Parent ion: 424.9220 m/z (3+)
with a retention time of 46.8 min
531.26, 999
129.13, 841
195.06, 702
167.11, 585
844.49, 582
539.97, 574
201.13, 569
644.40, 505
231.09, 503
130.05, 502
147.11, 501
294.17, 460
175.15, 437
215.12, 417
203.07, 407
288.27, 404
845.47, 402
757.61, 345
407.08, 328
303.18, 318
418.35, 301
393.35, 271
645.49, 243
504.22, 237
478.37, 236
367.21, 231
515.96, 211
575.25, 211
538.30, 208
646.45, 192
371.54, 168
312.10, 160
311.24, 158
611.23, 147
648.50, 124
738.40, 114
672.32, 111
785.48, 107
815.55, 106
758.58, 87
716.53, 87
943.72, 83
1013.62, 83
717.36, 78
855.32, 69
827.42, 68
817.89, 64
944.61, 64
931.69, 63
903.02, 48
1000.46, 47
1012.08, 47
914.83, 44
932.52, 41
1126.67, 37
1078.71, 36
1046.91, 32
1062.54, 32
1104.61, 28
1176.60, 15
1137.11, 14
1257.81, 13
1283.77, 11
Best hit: TEVVSLLIDRK (confidence 50%); alternatively TEVVSLLLDRK (confidence 50%)
The sequence fits with Ile and with Leu.
Identified fragments (first sequence): 129.13 y1-H2O, 147.11 y1, 203.07 a2, 231.09 b2, 303.18 y2, 312.10 b3-H2O, 371.54 b7++, 418.35 y3, 531.26 y4, 644.40 y5, 645.49 y5 M+1, 757.61 y6, 758.58 y6 M+1, 844.49 y7, 845.47 y7 M+1, 943.72 y8, 944.61 y8 M+1, 1126.67 b10

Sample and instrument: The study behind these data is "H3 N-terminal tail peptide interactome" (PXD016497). The specimen is from Xenopus laevis. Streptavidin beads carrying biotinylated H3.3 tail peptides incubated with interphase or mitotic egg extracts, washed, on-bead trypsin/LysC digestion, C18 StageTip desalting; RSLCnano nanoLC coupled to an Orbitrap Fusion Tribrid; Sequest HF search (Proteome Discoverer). Recorded for this sample: material: egg extract; extract: biotinylated H3.3 N-terminal tail peptide pull-down, streptavidin beads. The enzyme used for digestion was trypsin. Fragmented by HCD. Low-resolution MS/MS; allow 0.5 m/z on fragment masses.